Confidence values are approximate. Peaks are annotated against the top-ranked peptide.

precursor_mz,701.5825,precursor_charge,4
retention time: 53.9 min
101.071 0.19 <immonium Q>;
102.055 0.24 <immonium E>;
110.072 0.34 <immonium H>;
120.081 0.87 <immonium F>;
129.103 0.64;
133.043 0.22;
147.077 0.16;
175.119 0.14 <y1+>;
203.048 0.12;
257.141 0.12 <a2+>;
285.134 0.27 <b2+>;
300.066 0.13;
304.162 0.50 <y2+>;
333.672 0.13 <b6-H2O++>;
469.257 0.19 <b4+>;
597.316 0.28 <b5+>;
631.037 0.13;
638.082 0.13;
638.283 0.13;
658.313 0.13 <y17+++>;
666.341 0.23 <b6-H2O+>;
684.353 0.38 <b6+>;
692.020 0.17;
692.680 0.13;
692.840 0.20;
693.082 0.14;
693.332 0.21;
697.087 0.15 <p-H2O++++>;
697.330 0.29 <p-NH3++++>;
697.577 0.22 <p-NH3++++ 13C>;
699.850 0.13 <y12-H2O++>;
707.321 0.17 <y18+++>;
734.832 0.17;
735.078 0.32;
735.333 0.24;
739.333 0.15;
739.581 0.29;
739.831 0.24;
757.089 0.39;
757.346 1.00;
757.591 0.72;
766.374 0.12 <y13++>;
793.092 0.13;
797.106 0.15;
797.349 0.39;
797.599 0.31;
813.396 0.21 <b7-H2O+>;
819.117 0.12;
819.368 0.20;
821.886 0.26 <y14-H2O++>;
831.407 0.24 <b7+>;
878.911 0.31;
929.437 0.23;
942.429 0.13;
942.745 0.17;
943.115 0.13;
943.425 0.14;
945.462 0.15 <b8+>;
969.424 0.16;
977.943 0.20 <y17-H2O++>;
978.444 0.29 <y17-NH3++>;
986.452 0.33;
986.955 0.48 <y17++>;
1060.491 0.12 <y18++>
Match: HFLAQSFNTN(-17.03)EDTAEKLRSPDDER (0.30) / HFLAQSFN(-17.03)TNEDTAEKLRSPDDER (0.05)

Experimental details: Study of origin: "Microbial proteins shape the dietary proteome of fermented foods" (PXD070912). Sample details: material: tempeh; extract: SDS lysate, S-Trap tryptic peptides. The enzyme used for digestion was trypsin. Which instrument and fragmentation? Orbitrap Exploris 480 and HCD.